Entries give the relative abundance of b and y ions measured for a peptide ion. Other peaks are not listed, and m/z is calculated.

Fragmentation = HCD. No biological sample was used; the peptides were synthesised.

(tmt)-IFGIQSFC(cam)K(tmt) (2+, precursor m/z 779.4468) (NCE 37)
343.25 999 b1
376.28 380 y1
490.32 440 b2
536.31 470 y2
547.34 699 b3
660.43 450 b4
683.37 320 y3
770.41 719 y4
788.49 400 b5
875.52 250 b6
898.47 509 y5
1011.55 120 y6
1022.59 120 b7
1068.57 420 y7
1182.62 80 b8
1215.64 799 y8

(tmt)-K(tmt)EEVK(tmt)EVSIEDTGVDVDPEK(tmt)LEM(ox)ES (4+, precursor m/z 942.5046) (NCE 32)
106.05 10 y1
235.09 20 y2
358.74 20 b2++
382.13 100 y3
477.63 10 b6+++
510.66 30 b7+++
511.17 20 y4
539.67 40 b8+++
577.36 30 b9+++
587.43 20 b1
604.31 280 y8++
620.37 80 b10+++
624.25 30 y5
651.42 30 b5++
658.72 260 b11+++
661.82 20 y9++
692.40 130 b12+++
711.41 430 b13+++
715.94 60 b6++
716.47 40 b2
744.43 200 b14+++
765.48 110 b7++
782.77 999 b15+++
808.99 70 b8++
815.79 100 b16+++
845.51 10 b3
854.14 440 b17+++
865.54 80 b9++
930.06 120 b10++
981.51 60 y6
987.57 230 b11++
1038.10 80 b12++
1048.59 100 b20+++
1066.61 230 b13++
1086.28 60 b21+++
1110.56 30 y7
1116.14 110 b14++
1129.30 90 b22+++
1173.65 310 b15++
1178.31 20 b23+++
1207.61 290 y8
1223.19 50 b16++
1280.70 240 b17++
1322.63 100 y9
1421.70 20 y10
1536.73 20 y11

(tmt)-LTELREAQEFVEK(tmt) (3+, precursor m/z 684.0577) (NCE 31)
253.16 16 y2++
343.25 238 b1
376.28 365 y1
421.77 143 b5++
444.30 79 b2
486.29 95 b6++
505.32 476 y2
521.81 63 b7++
573.34 650 b3
585.84 111 b8++
604.39 349 y3
650.36 507 b9++
686.43 111 b4
723.89 270 b10++
739.41 999 y10++
751.46 428 y4
773.43 174 b11++
803.94 63 y11++
837.95 238 b12++
854.46 412 y12++
880.50 190 y5
1008.56 79 y6
1079.59 95 y7
1208.64 63 y8
1545.85 32 b11

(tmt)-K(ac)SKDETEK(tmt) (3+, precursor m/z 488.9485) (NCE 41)
303.69 30 y3++
308.21 140 b3++
365.72 140 b4++
376.28 999 y1
400.28 40 b1
487.31 210 b2
505.32 559 y2
606.37 460 y3
615.40 30 b3
730.43 80 b4
735.41 120 y4
850.44 70 y5
859.47 50 b5

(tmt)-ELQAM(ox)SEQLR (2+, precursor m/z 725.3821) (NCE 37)
175.12 789 y1
288.20 100 y2
359.21 999 b1
416.26 380 y3
472.30 509 b2
545.30 300 y4
600.36 689 b3
632.34 280 y5
671.39 789 b4
779.37 20 y6
818.43 80 b5
850.41 30 y7
905.46 30 b6
978.47 20 y8
1034.50 60 b7
1091.55 30 y9
1162.56 30 b8
1275.65 20 b9

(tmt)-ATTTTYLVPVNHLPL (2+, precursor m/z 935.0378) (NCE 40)
229.15 170 y2
301.21 150 b1
342.24 10 y3
402.26 120 b2
503.30 150 b3
604.35 230 b4
633.37 10 y11++
705.40 619 b5
868.46 999 b6
981.55 999 b7
1080.61 519 b8
1276.73 20 b10

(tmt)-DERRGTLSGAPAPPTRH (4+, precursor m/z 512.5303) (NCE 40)
156.08 340 y1
255.64 120 y4++
304.17 639 y5++
312.18 30 y2
345.20 290 b1
382.21 20 b8+++
388.21 40 y7++
393.72 20 b4++
401.22 110 b9+++
413.23 80 y3
424.90 300 b10+++
457.25 100 b11+++
474.24 80 b2
480.93 50 b12+++
510.28 949 y4
513.28 70 b13+++
529.30 20 b7++
572.82 40 b8++
579.31 50 b15+++
601.33 629 b9++
607.33 859 y5
636.85 999 b10++
678.37 120 y6
685.37 200 b11++
720.89 200 b12++
775.42 70 y7